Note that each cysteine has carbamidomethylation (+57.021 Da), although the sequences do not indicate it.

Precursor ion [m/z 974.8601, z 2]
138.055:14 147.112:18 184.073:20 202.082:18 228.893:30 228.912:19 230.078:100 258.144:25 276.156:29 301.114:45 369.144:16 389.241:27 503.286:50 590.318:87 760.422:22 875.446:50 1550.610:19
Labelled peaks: 230.078 b2, 590.318 y5, 875.446 y8, 503.286 y4, 301.114 b3, 276.156 y2, 389.241 y3, 258.144 y2-18, 760.422 y7, 1550.610 y14-98, 147.112 y1, 202.082 a2
Plausible peptides:
#1 NDADS[+79.9663]DDNM[+15.9949]DGLSNLEK, 0.99
Molecular formula: C71H114N21O39PS; Error: +0.8 ppm; Order not fixed by the main ion series: N1-D2, D4-M9, G11-L12

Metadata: This sample is of Caenorhabditis elegans origin. Recorded for this sample: material: whole animals, neuronal proteins labelled by TurboID; genotype: pkc-1(nj3) loss of function; pan-neuronal TurboID; time: young adult; extract: streptavidin-enriched proteins, phosphopeptides. Digestion enzyme: trypsin. Measured on Q Exactive HF (HCD).